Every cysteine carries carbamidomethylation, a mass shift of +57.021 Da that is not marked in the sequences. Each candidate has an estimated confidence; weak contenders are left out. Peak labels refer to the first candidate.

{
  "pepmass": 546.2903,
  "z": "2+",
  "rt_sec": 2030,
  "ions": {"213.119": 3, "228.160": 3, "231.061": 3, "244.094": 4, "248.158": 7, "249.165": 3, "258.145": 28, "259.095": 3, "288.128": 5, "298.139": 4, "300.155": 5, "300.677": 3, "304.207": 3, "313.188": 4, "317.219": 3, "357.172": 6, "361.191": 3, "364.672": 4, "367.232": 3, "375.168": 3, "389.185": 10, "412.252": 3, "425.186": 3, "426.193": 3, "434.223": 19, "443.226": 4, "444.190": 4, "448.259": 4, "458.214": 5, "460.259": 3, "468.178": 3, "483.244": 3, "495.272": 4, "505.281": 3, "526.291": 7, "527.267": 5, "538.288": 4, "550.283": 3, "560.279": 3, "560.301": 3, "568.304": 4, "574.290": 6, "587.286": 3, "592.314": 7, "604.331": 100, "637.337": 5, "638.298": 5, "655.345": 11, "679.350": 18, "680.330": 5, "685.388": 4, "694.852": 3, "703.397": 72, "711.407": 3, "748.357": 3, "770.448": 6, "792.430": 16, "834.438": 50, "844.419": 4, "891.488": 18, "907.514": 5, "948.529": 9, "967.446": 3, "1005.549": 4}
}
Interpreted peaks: {"248.158": "y2", "434.223": "y4", "604.331": "y6", "703.397": "y7", "834.438": "y8", "258.145": "b3", "389.185": "b4", "844.419": "b9", "685.388": "y7-H2O", "527.267": "b6-H2O", "361.191": "a4", "300.155": "LGE internal"}
Call: SGLMVGLGETK 99%
Modified residues: none | Formula: C46H82N12O16S | Theoretical neutral mass: 1090.5692 Da | Matched intensity: 55% | Backbone bonds with an ion: 5 of 10 | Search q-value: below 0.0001 | Taxon: Caulobacter vibrioides | Neutral mass: 1090.566 Da | Order not shown by the fragments: S1-L3, G6-L7, G8-E9, T10-K11

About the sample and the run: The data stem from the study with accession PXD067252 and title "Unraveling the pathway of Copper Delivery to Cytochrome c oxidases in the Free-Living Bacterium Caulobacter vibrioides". The analysed material came from Caulobacter vibrioides NA1000. Sample details: strain: NA1000; material: whole cells. The protease here was trypsin. Run on timsTOF Pro.